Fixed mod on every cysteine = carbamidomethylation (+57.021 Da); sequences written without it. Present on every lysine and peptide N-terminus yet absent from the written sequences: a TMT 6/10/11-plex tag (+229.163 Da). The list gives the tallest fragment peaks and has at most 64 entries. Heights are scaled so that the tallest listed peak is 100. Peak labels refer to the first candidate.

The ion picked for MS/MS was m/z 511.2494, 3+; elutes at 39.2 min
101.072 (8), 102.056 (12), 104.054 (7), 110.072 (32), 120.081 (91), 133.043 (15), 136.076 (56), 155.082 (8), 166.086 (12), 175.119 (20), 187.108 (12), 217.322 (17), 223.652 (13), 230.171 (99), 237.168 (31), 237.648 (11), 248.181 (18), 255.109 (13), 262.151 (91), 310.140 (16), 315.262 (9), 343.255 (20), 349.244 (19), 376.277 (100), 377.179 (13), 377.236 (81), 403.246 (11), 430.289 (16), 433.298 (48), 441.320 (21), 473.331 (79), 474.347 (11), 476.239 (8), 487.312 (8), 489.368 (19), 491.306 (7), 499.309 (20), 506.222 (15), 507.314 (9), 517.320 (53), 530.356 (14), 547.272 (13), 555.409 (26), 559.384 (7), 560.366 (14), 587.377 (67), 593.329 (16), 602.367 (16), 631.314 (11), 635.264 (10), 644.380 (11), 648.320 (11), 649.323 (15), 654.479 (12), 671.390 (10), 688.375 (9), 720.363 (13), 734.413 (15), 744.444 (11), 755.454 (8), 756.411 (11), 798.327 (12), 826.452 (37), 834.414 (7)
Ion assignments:
| m/z | ion |
|---|---|
| 102.056 | immonium E |
| 104.054 | immonium M |
| 120.081 | immonium F |
| 136.076 | immonium Y |
| 175.119 | y_1 |
| 230.171 | tag ion |
| 262.151 | y_2 |
| 349.244 | a_1 |
| 377.179 | y_3 |
| 377.236 | b_1 |
| 506.222 | y_4 |
| 559.384 | a_3 |
| 587.377 | b_3 |
| 635.264 | y_5 |
| 734.413 | b_4 |
| 798.327 | y_6 |
Proposed peptide: FPLM(ox)YEEN(deam)SR, probability 99%
Elemental formula: C65[13C]4H103N14[15N]O22S | Calculated mass: 1530.7227 Da | Matched intensity: 40%

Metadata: This sample is of Rattus norvegicus origin. Conditions of this sample: material: adenohypophysis; multiplexed conditions: negative control and GnRH (gonadorelin) treated. The peptides come from proteins digested with trypsin. Tandem mass spectra were obtained on Q Exactive HF by means of HCD fragmentation.